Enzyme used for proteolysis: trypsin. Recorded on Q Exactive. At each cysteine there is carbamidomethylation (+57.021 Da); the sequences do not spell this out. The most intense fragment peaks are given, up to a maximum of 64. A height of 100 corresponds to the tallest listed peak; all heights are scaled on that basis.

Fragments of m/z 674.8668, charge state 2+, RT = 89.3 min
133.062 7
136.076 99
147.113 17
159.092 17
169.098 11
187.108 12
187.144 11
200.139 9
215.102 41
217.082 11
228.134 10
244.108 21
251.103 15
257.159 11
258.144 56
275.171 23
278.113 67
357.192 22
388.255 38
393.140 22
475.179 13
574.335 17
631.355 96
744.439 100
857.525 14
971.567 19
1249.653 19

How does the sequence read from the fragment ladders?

With m/z 674.8668 and charge 2+, the precursor has a neutral mass of 1347.719 Da.

y series from the C-terminal end, starting value H2O + H+ (19.018):
y1 147.113: +128.095 = K
y2 275.171: +128.058 = Q
y3 388.255: +113.084 = L/I
y4 574.335: +186.080 = W
y5 631.355: +57.020 = G
y6 744.439: +113.084 = L/I
y7 857.525: +113.086 = L/I
y8 971.567: +114.042 = N
y10 1249.653: +278.086 = possibly D + Y, or M + M(+15.99) (order not shown)
MH+ - last y ion: 99.07 = V

Together the steps give V[278.086]NLLGWLQK, with each open stretch written as its mass. I and L are not distinguished.

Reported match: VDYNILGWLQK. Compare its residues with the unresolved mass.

Gap 278.086 -> DY (278.090)
The whole peptide comes to 1347.719 Da, against 1347.719 measured.

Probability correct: 99%
Annotation:
147.113 → y1 +K
275.171 → y2 +Q
388.255 → y3 +L
574.335 → y4 +W
631.355 → y5 +G
744.439 → y6 +L
857.525 → y7 +I
971.567 → y8 +N
1249.653 → y10 +DY
215.102 → b2 +VD
257.159 → y2-H2O
258.144 → y2-NH3
475.179 → b4-NH3
187.108 → a2
200.139 → NI-CO internal
228.134 → NI internal
244.108 → GW internal
278.113 → YN internal
357.192 → LGW internal
393.140 → DYN internal
136.076 → Y immonium
159.092 → W immonium